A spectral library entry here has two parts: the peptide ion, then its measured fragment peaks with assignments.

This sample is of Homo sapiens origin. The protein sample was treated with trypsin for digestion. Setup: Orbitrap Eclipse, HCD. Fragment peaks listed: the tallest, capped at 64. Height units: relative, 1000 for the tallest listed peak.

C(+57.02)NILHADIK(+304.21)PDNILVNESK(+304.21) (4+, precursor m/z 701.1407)
110.071, Intensität 133 H immonium
120.080, Intensität 85
136.075, Intensität 190
159.091, Intensität 284
175.118, Intensität 122
181.608, Intensität 398
181.615, Intensität 231
188.070, Intensität 260
205.096, Intensität 91
213.086, Intensität 105 int. PD
216.097, Intensität 73 int. NE-CO
230.170, Intensität 218
233.180, Intensität 96
244.092, Intensität 120 int. NE
275.080, Intensität 120 b2
305.214, Intensität 283 whole tag
327.129, Intensität 279 int. PDN
338.683, Intensität 141
360.170, Intensität 96 a3
388.164, Intensität 293 b3
388.287, Intensität 225
412.200, Intensität 175
415.218, Intensität 80
418.298, Intensität 96
420.242, Intensität 84
451.319, Intensität 923 y1
472.234, Intensität 96
508.341, Intensität 372
529.247, Intensität 104
529.748, Intensität 356
538.351, Intensität 609 y2
566.346, Intensität 92
579.288, Intensität 73
602.326, Intensität 323
603.659, Intensität 87 b13^3
605.321, Intensität 149
627.807, Intensität 85
637.384, Intensität 164
638.309, Intensität 125 b5
649.383, Intensität 82 y3-H2O
667.395, Intensität 164 y3
669.391, Intensität 306
676.358, Intensität 263
679.692, Intensität 72
680.344, Intensität 73
685.382, Intensität 1000 b9^2
692.368, Intensität 90
709.344, Intensität 94 b6
711.407, Intensität 107
732.456, Intensität 118 int. ADIK(+304.21)
737.450, Intensität 89
751.426, Intensität 131
781.437, Intensität 334 y4
782.393, Intensität 75
809.407, Intensität 91
823.392, Intensität 301
848.443, Intensität 515 b12^2
859.433, Intensität 140
880.504, Intensität 191 y5
890.986, Intensität 95
904.985, Intensität 344 b13^2
936.478, Intensität 165
961.526, Intensität 137 b14^2
979.540, Intensität 87
ID confidence: 99%

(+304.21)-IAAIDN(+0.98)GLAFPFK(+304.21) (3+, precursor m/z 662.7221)
112.051, Intensität 44
112.075, Intensität 66
118.156, Intensität 49
118.191, Intensität 54
118.220, Intensität 54
120.080, Intensität 359 F immonium
124.846, Intensität 49
124.870, Intensität 47
145.060, Intensität 53
148.572, Intensität 57
148.580, Intensität 46
158.008, Intensität 46
168.390, Intensität 48
175.107, Intensität 116
181.606, Intensität 170
181.613, Intensität 459
185.091, Intensität 46
192.394, Intensität 46
213.086, Intensität 51
217.132, Intensität 185 int. FP-CO
229.118, Intensität 69 int. ID
230.169, Intensität 58
239.374, Intensität 52
245.127, Intensität 54 int. FP
258.868, Intensität 48
288.081, Intensität 92 int. DN(+0.98)G
288.191, Intensität 60
305.213, Intensität 112 whole tag
310.138, Intensität 48
332.202, Intensität 123
337.149, Intensität 44
337.231, Intensität 120
347.723, Intensität 47
348.223, Intensität 431 y3^2
355.160, Intensität 44
390.302, Intensität 78 a1
418.297, Intensität 186 b1
421.756, Intensität 51 y4^2
451.318, Intensität 746 y1
480.768, Intensität 49
481.270, Intensität 49
489.333, Intensität 271 b2
508.339, Intensität 80
559.367, Intensität 49
560.370, Intensität 690 b3
566.344, Intensität 99
598.386, Intensität 423 y2
610.350, Intensität 83
673.454, Intensität 388 b4
694.435, Intensität 46
695.438, Intensität 1000 y3
788.480, Intensität 435 b5
842.506, Intensität 163 y4
889.491, Intensität 93
890.495, Intensität 169
903.509, Intensität 51 b6
932.535, Intensität 65 a7
942.514, Intensität 52 b7-H2O
960.528, Intensität 726 b7
984.466, Intensität 82
1073.611, Intensität 142 b8
1097.548, Intensität 105
1144.649, Intensität 113 b9
1211.625, Intensität 47
ID confidence: 99%

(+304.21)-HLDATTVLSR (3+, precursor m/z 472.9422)
110.071, Intensität 170 H immonium
158.092, Intensität 72 y1-NH3
159.076, Intensität 30
173.128, Intensität 97 int. TV-CO
175.119, Intensität 206 y1
181.609, Intensität 95
181.615, Intensität 23
183.113, Intensität 23 int. TV-H2O
185.092, Intensität 41 int. TT-H2O
185.164, Intensität 24
201.123, Intensität 139 int. TV
203.102, Intensität 26 int. TT
207.141, Intensität 28
207.642, Intensität 826
221.138, Intensität 25
221.640, Intensität 414 b1^2
229.118, Intensität 78 int. LD
230.170, Intensität 31
238.118, Intensität 33
245.124, Intensität 135 y2-NH3
248.193, Intensität 43
256.129, Intensität 32
262.151, Intensität 89 y2
264.184, Intensität 29
270.108, Intensität 26
278.182, Intensität 61 b2^2
284.160, Intensität 65
299.703, Intensität 32
305.214, Intensität 248 whole tag
335.194, Intensität 54
335.695, Intensität 1000 b3^2
340.198, Intensität 27
348.211, Intensität 31
353.145, Intensität 41
355.198, Intensität 29
358.208, Intensität 129 y3-NH3
371.156, Intensität 57
371.214, Intensität 129 b4^2
375.235, Intensität 190 y3
398.735, Intensität 23
403.727, Intensität 32
412.732, Intensität 102 b5-H2O^2
413.275, Intensität 23
414.278, Intensität 383 a1
418.298, Intensität 36
428.280, Intensität 25
441.270, Intensität 26
442.273, Intensität 974 b1
451.320, Intensität 30
454.251, Intensität 57
470.224, Intensität 37
532.341, Intensität 33
555.357, Intensität 38 b2
557.339, Intensität 30 y5-H2O
575.350, Intensität 291 y5
632.372, Intensität 32
658.387, Intensität 30 y6-H2O
670.383, Intensität 91 b3
676.398, Intensität 228 y6
729.424, Intensität 44 y7-H2O
747.435, Intensität 223 y7
844.451, Intensität 50 y8-H2O
862.461, Intensität 218 y8
975.544, Intensität 41 y9
ID confidence: 99%

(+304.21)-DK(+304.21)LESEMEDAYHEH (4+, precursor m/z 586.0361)
110.071, Intensität 150 H immonium
120.080, Intensität 62
136.075, Intensität 165 Y immonium
156.076, Intensität 99 y1
175.118, Intensität 95
181.607, Intensität 154
181.614, Intensität 211
199.070, Intensität 53 int. ES-H2O
217.081, Intensität 64 int. ES
230.169, Intensität 69
239.113, Intensität 43
249.097, Intensität 97
267.108, Intensität 230 y2-H2O
285.118, Intensität 84 y2
286.164, Intensität 51
301.128, Intensität 51 int. YH
305.213, Intensität 132 whole tag
372.165, Intensität 43 int. AYH
386.156, Intensität 68 y6^2
388.286, Intensität 70
412.776, Intensität 64
420.240, Intensität 75 b1
422.177, Intensität 211 y3
426.272, Intensität 105
426.773, Intensität 565 b2^2
430.170, Intensität 111 int. YHE
441.672, Intensität 66 y7-H2O^2
451.317, Intensität 119
469.318, Intensität 120
483.316, Intensität 456 b3^2
487.191, Intensität 75 int. DAYH
501.207, Intensität 45 int. AYHE
508.340, Intensität 52
532.245, Intensität 94
532.285, Intensität 44
533.839, Intensität 86
547.336, Intensität 85
547.836, Intensität 542 b4^2
582.347, Intensität 301 b5-H2O^2
590.853, Intensität 45
591.352, Intensität 347 b5^2
603.282, Intensität 63
616.233, Intensität 122
632.871, Intensität 52
641.374, Intensität 48
641.876, Intensität 265
646.868, Intensität 144 b6-H2O^2
655.373, Intensität 159
655.873, Intensität 1000 b6^2
656.275, Intensität 115 y5
663.361, Intensität 81
707.395, Intensität 50
721.394, Intensität 146 b7^2
745.276, Intensität 56
750.351, Intensität 49
751.352, Intensität 73
771.302, Intensität 198 y6
843.428, Intensität 102 b9^2
859.481, Intensität 55
860.484, Intensität 60
882.333, Intensität 67 y7-H2O
900.343, Intensität 125 y7
1010.635, Intensität 46
1031.384, Intensität 55 y8
ID confidence: 99%